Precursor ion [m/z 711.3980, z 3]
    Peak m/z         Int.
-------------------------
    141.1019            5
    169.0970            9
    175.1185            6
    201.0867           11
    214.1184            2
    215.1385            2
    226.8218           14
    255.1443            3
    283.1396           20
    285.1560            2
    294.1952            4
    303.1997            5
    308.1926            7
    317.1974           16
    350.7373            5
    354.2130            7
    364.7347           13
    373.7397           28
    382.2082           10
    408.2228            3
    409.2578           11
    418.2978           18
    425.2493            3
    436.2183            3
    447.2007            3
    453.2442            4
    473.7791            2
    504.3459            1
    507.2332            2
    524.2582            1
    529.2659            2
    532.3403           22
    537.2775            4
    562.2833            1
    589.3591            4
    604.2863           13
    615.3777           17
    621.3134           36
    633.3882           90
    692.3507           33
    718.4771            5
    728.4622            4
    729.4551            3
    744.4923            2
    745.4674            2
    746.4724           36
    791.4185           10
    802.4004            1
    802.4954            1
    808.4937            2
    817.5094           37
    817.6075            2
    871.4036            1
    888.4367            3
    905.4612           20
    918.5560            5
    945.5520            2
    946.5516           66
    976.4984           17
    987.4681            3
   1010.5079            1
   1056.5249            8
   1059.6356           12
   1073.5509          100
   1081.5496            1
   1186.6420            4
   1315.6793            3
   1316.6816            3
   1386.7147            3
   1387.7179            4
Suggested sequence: (tmtpro)-INTLAELPANVAPWYR [confident]
Mods: a TMTpro tag on the N-terminus | Molecular formula: C93[13C]7H155N23[15N]2O26 | Monoisotopic mass: 2131.1751 Da | Error: -1.4 ppm | Bond coverage: 14 of 15 | From protein: Soluble lytic murein transglycosylase (Bd1285, Q6MNH0) | Location: 139-154 | Stretches of unproven order: W14-Y15
Annotated peaks:
141.1019	int PA-CO
169.0970	int PA
175.1185	y1+
201.0867	int AE
214.1184	int NV
215.1385	int TL
283.1396	int PAN
285.1560	int ANV
382.2082	int PANV
418.2978	b1+
447.2007	int PWY
453.2442	int PANVA
504.3459	a2+
507.2332	y3-NH3+
524.2582	y3+
532.3403	b2+
537.2775	y9++
604.2863	y4-NH3+
615.3777	b3-H2O+
621.3134	y4+
633.3882	b3+
692.3507	y5+
718.4771	a4+
728.4622	b4-H2O+
746.4724	b4+
791.4185	y6+
817.5094	b5+
888.4367	y7-NH3+
905.4612	y7+
918.5560	a6+
946.5516	b6+
976.4984	y8+
1056.5249	y9-NH3+
1059.6356	b7+
1073.5509	y9+
1186.6420	y10+
1315.6793	y11+
1316.6816	y11+ isotope
1386.7147	y12+
1387.7179	y12+ isotope

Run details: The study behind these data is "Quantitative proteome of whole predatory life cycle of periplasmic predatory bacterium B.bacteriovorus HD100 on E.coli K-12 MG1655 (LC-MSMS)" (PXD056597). The sample is from Bdellovibrio bacteriovorus HD100. Sample details: strain: HD100 and K-12 MG1655; material: cell pellet; genotype: wild type; medium: Ca/HEPES buffer. Proteins were proteolysed with trypsin. Note that the instrument was Orbitrap Fusion Lumos.